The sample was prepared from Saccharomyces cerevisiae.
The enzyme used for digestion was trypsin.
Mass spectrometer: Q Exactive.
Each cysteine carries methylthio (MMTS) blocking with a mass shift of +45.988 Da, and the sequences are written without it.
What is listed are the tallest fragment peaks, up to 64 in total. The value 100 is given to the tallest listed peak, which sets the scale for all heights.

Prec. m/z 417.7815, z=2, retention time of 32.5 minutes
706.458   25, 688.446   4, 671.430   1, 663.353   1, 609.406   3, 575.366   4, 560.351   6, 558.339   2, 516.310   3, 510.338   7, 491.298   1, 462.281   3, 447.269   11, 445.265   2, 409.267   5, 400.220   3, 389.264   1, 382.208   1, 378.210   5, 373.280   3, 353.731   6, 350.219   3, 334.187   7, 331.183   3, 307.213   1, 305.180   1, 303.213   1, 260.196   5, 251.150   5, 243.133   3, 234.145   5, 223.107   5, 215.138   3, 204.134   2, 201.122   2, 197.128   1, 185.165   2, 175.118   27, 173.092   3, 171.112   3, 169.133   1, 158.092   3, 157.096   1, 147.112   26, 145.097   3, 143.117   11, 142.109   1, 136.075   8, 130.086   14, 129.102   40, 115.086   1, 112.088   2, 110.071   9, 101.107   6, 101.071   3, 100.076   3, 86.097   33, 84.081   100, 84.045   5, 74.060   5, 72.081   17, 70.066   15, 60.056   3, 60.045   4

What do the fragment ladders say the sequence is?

Converting the precursor at m/z 417.7815 (2+) to neutral mass gives 833.548 Da.

y series (read from the C-terminus; start 19.018, water plus a proton):
y1 147.112: +128.094 = K
y2 260.196: +113.084 = L/I
y3 373.280: +113.084 = L/I
y4 510.338: +137.058 = H
y5 609.406: +99.068 = V
y6 706.458: +97.052 = P
Beyond the last y ion, up to the whole peptide (MH+): 128.10 = K

Stepping through the b ions from the N-terminus, beginning from a proton (1.007):
b? 462.281: +461.274 = a gap, left open
b? 575.366: +113.085 = L/I
b? 688.446: +113.080 = L/I
From the final b ion to the full peptide (MH+, water subtracted): 128.10 = K

Calculated mass 833.549 Da; matched peptide KPVHLLK. The ladders do not distinguish L from I.

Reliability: 0.99
What each peak is: imm P at 70.07, imm V at 72.08, imm K-17 at 84.08, imm L/I at 86.10, a1 at 101.11, imm H at 110.07, y1-18 at 129.10, y1-17 at 130.09, y1 at 147.11, y2 at 260.20, b3-18 at 307.21, int. PVH at 334.19, int. VHL at 350.22, y6^2+ at 353.73, y3 at 373.28, prec-17^2+ at 409.27, int. PVHL at 447.27, b4 at 462.28, y4 at 510.34, b5-17 at 558.34, int. PVHLL at 560.35, b5 at 575.37, y5 at 609.41, b6 at 688.45, y6 at 706.46